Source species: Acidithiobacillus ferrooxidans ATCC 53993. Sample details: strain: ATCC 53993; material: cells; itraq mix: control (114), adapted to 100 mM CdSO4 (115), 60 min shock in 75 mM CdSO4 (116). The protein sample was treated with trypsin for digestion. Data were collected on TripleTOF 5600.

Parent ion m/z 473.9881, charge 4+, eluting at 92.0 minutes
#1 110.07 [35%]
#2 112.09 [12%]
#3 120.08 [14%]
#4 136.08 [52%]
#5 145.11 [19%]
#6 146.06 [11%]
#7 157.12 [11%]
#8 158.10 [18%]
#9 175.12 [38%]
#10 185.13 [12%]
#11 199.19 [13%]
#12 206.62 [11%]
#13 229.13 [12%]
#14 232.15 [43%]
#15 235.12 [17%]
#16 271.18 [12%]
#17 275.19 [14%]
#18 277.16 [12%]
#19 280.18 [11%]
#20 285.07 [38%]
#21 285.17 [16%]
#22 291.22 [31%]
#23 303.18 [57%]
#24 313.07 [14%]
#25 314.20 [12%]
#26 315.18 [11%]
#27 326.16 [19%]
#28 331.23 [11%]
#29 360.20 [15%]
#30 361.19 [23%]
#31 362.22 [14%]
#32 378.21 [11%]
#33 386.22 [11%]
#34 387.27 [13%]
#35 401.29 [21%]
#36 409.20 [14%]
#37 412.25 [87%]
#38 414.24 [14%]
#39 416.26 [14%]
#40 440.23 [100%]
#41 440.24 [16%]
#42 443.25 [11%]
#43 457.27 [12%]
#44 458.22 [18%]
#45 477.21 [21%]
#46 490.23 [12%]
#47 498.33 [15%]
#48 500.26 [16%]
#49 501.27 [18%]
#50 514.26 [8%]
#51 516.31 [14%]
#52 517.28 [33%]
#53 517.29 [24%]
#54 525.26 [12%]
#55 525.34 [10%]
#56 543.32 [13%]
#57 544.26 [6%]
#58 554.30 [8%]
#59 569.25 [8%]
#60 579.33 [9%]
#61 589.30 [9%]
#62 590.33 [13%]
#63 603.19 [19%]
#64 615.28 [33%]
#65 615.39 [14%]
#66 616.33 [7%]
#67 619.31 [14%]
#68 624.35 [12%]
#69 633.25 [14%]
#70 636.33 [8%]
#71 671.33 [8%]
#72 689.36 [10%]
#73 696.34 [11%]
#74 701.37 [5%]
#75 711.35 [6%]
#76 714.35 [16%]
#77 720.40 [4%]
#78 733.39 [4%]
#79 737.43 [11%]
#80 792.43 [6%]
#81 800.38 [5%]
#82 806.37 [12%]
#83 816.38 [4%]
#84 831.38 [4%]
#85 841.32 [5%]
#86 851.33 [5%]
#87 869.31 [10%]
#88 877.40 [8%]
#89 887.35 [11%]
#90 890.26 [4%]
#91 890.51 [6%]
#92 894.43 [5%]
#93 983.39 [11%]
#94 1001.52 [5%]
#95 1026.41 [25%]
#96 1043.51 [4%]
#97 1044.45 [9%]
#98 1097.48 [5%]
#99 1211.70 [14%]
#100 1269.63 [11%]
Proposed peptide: (+144.10)-SAHIALIC(+45.99)YVDGERR (very high, 99%)
Modified residues: an iTRAQ 4-plex tag on the N-terminus and methylthio (MMTS) blocking on C8
Chemical formula: C78[13C]3H133N24[15N]O23S2
Precursor error: -15.1 ppm
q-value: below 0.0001
Protein: Large ribosomal subunit protein uL2 (rplB, B5ELY2)
Location: 88-102
Precursor neutral mass: 1891.923 Da
Residues the ladder does not order: S1-A2, I7-C8, Y9-D11, G12-R14
Peaks accounted for: 175.12 y1, 517.28 y4, 894.43 y7, 1269.63 y10, 303.18 b2, 440.24 b3, 277.16 b4++, 624.35 b5, 737.43 b6, 500.26 b8++, 158.10 y1-NH3, 314.20 y2-NH3, 615.28 y5-NH3, 714.35 y6-NH3, 877.40 y7-NH3, 1026.41 y8-NH3, 275.19 a2, 412.25 a3, 112.09 imm(R-NH3), 136.08 imm(Y), 145.11 whole tag